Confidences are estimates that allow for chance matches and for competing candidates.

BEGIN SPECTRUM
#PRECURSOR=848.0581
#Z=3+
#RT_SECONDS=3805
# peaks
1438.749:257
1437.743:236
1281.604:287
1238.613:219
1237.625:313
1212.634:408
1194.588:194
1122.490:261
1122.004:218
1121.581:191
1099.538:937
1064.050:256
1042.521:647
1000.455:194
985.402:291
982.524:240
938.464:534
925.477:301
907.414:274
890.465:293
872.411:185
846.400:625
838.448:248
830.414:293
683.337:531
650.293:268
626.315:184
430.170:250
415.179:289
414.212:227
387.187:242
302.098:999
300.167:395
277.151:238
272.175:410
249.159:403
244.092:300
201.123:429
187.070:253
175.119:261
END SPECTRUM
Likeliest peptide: IWNEWADENGDLGPVYGHQWR, 0.99
Modifications: none; Elemental formula: C116H156N32O34; Mass error: +2.5 ppm; Bond coverage: 11 of 20; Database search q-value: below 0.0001; Observed mass: 2541.152 Da
Assigned peaks:
175.119 y1
272.175 a2
300.167 b2
414.212 b3
430.170 int WNE
626.315 y4
683.337 y5
846.400 y6
907.414 y16(2+)
1000.455 y17(2+)
1042.521 y8
1099.538 y9
1122.004 y19(2+)
1212.634 y10

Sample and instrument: This one is from Maribacter sp. MAR_2009_72. Sample details: strain: MAR_2009_72 (DSM 29384); material: cells; medium: HaHa_100V with 0.3 g/L casamino acids; treatment: galactose; dose: 2 g/L; time: harvest at OD600 0.25. The enzyme used for digestion was trypsin. Precursors were fragmented using HCD; instrument: Q Exactive HF.